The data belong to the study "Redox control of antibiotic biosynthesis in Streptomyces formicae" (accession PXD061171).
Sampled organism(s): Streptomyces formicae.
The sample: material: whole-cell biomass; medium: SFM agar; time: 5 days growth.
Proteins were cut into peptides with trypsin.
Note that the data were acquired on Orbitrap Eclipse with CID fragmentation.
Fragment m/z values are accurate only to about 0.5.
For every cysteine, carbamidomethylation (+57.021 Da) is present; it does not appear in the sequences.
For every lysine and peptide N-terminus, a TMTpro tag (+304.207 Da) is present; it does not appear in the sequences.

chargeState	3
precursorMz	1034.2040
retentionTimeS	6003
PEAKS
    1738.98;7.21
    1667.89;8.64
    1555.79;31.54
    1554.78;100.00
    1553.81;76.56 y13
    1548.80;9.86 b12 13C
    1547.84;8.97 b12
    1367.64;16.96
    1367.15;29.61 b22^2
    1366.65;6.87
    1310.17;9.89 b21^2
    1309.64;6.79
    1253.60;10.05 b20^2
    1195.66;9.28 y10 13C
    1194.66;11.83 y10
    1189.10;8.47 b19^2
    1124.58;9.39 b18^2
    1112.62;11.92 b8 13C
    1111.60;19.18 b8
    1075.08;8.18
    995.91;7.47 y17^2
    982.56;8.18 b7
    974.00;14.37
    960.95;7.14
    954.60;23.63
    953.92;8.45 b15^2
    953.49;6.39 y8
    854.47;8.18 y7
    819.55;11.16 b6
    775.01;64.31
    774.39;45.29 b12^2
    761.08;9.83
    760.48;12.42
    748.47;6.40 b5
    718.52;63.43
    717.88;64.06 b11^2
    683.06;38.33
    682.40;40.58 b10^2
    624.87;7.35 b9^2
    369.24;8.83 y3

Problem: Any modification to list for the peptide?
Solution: None to report.

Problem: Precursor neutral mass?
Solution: The m/z less the proton mass (1.00728), all multiplied by 3, is 3099.590 Da.

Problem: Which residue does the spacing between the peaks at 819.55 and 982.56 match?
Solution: Peak-to-peak difference 163.01; matches tyrosine (Y), residue mass 163.06.

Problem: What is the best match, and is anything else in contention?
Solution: GTTLAAYEHDALPFDQLVEELNPPR
Reliability: almost certain